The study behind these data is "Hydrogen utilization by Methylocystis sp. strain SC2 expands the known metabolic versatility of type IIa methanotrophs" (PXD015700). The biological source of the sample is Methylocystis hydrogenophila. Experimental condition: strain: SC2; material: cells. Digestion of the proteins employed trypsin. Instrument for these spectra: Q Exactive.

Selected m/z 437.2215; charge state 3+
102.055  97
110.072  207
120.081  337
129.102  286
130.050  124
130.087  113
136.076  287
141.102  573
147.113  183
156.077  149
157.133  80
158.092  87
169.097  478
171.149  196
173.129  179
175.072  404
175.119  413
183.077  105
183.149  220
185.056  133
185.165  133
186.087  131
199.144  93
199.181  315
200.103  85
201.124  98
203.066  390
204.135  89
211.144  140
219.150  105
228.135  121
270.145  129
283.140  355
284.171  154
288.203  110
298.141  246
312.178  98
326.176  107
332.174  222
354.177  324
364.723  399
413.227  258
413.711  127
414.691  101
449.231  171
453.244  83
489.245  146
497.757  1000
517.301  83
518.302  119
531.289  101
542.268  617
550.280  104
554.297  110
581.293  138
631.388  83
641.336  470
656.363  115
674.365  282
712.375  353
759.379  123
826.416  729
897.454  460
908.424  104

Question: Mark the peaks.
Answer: y_1 +R at 175.119 | y_2 +H at 312.178 | y_3 +T at 413.227 | y_4 +E at 542.268 | y_5 +V at 641.336 | y_6 +A at 712.375 | y_7 +N at 826.416 | y_7++ at 413.711 | y_8 +A at 897.454 | y_8++ at 449.231 | y_9++ +P at 497.757 | y_9+++ at 332.174 | y_10++ +L at 554.297 | b_2 +DS at 203.066 | y_1-NH3 at 158.092 | y_9-NH3++ at 489.245 | b_2-H2O at 185.056 | b_3-H2O at 298.141 | a_2 at 175.072 | int. PA-CO at 141.102 | int. PA at 169.097 | int. SL-CO at 173.129 | int. LP-CO at 183.149 | int. AN at 186.087 | int. SL at 201.124 | int. LP at 211.144 | int. PAN at 283.140 | int. PANA at 354.177 | int. PANAV at 453.244 | E immonium at 102.055 | H immonium at 110.072

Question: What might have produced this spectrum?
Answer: DSLPANAVETHR 99%